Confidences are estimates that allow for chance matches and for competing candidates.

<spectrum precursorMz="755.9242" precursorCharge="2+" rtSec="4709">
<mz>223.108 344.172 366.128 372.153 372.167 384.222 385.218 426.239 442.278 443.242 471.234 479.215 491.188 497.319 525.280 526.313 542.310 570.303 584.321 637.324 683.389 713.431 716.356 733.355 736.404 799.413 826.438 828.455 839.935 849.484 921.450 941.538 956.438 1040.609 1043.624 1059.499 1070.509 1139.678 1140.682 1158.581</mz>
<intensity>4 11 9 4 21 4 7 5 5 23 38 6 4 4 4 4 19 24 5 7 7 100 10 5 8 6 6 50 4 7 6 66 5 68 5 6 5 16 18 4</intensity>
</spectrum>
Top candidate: GGAWVVIDPTINLR
Probability correct: 0.90
Alternative assignments: -
Modified residues: none
Molecular formula: C69H111N19O19
Theoretical neutral mass: 1509.8304 Da
Precursor error: +2.3 ppm
Cleavages seen: 5 of 13
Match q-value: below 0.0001
Order not fixed by the main ion series: G1-W4, P9-R14
Peak labels: a4 344.172, b4 372.167, y3-NH3 385.218, a5 443.242, b5 471.234, y4-H2O 497.319, a6 542.310, b6 570.303, b7 683.389, y6 713.431, y7 828.455, y8 941.538, y9 1040.609, y10 1139.678, y10 isotope 1140.682

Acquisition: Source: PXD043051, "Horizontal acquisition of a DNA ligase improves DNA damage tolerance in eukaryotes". Source species: Adineta vaga. Sample details: material: whole animal soluble protein extract. For digestion, trypsin was used. Instrument of acquisition: timsTOF Pro.